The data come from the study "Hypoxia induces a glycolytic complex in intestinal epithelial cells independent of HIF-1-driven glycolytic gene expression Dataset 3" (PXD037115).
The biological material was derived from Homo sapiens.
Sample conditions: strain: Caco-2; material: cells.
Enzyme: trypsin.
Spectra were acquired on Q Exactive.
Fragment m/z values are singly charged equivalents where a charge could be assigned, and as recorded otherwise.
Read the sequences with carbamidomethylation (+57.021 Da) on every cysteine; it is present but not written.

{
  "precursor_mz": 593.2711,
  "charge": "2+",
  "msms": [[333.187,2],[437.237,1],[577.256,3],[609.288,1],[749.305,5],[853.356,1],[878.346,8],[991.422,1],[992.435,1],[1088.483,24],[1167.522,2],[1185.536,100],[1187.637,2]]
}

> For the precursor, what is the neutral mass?
1184.528 Da [(m/z − 1.00728) × 2].

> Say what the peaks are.
- y3, 333.187
- y5, 577.256
- y7, 749.305
- y8, 878.346
- y9, 991.422
- y10, 1088.483
- b4, 437.237
- b6, 609.288
- b8, 853.356
- prec, 1185.536

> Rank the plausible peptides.
- PPLEGDEDASR - 0.99

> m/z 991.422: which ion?
The peak at m/z 991.422 is the ion y9, which here means the last 9 residues (LEGDEDASR), charge 1+.